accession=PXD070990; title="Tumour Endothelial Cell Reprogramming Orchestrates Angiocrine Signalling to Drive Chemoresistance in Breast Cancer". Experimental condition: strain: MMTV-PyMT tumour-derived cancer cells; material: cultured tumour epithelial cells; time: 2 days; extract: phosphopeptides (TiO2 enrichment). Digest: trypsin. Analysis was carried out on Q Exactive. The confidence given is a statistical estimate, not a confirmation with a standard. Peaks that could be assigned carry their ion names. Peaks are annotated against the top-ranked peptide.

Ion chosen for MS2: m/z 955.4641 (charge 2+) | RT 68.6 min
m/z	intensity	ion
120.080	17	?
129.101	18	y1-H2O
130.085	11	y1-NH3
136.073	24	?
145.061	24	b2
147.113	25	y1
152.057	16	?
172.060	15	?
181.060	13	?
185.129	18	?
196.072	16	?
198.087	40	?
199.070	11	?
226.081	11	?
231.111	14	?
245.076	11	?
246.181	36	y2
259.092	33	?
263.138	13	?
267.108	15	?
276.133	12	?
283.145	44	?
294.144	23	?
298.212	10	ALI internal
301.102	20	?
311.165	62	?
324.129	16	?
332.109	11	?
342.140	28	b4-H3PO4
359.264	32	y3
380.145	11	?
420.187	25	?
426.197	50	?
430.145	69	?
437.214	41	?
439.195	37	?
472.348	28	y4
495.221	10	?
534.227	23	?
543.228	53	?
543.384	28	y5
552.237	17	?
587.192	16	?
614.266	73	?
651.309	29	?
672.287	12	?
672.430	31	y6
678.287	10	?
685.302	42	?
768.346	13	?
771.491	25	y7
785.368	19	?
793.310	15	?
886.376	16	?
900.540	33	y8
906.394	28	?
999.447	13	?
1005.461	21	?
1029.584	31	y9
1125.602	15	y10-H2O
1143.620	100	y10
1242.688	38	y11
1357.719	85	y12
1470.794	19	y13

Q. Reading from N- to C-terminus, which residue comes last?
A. It is lysine (K).

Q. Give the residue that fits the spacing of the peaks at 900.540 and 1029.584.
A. With a residue mass of 129.043, glutamate (E) matches the gap of 129.044.

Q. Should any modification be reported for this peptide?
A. Yes. To be listed: phosphorylation on S3.

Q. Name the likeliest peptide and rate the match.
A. GSS[Phospho]QLDVNEEVEALIVK
Confidence: high
Also possible: GS[Phospho]SQLDVNEEVEALIVK (very low)
Too few site-determining ions to place the modification firmly.

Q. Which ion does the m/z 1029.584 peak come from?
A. The peak at m/z 1029.584 comes from y9, that is, the last 9 residues (EEVEALIVK), charge 1+.